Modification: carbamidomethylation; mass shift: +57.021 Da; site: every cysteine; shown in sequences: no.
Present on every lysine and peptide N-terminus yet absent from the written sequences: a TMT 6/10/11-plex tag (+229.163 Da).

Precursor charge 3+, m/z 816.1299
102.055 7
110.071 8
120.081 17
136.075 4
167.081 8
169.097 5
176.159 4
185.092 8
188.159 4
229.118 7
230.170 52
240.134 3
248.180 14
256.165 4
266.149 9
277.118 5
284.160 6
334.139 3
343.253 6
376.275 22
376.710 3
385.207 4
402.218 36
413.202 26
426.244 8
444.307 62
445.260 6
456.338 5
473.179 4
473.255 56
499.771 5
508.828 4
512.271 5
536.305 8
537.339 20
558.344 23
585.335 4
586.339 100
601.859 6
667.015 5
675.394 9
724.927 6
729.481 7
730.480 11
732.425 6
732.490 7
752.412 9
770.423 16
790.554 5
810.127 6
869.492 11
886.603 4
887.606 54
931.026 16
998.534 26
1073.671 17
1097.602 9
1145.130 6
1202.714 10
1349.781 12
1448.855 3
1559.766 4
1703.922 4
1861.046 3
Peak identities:
immonium E 102.055
immonium F 120.081
internal PS-H2O 167.081
internal PS 185.092
internal VE 229.118
tag ion 230.170
internal PSV-H2O 266.149
internal FE 277.118
internal PSV 284.160
internal FEG 334.139
y_1 376.275
b_2 402.218
internal PSVE 413.202
y_4²⁺ 444.307
a_3 445.260
b_3 473.255
y_5²⁺ 508.828
internal PSVEV 512.271
y_6²⁺ 537.339
a_4 558.344
b_4 586.339
y_7²⁺ 601.859
y_8²⁺ 675.394
y_9²⁺ 724.927
b_6-H2O 752.412
b_6 770.423
y_3 790.554
precursor-H2O³⁺ 810.127
b_7 869.492
y_4 887.606
y_13²⁺ 931.026
b_8 998.534
y_6 1073.671
b_9 1097.602
y_7 1202.714
y_8 1349.781
y_9 1448.855
b_13 1559.766
y_13 1861.046
Top candidate: GDAIPSVEVFEGEPGKK
Estimated confidence: 99%
Calculated monoisotopic mass: 2445.3724 Da
Error: -1.8 ppm
Backbone bonds with an ion: 13 of 16
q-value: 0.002
Source protein: Peroxiredoxin-5, mitochondrial (Prdx5, P99029)
Protein positions: 55-71
Taxon: Mus musculus
Termini: one end was not made by the enzyme
Order not shown by the fragments: G1-D2, P5-S6, G15-K16

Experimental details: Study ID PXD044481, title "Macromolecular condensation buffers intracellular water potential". Sample organism: Mus musculus. Conditions of this sample: material: primary lung fibroblasts; tmt channels: control, hypoosmotic, hyperosmotic, low temperature, high temperature (duplicates) mixed in one run. The peptides result from digestion with trypsin. The spectra come from Q Exactive, and fragmentation was by HCD.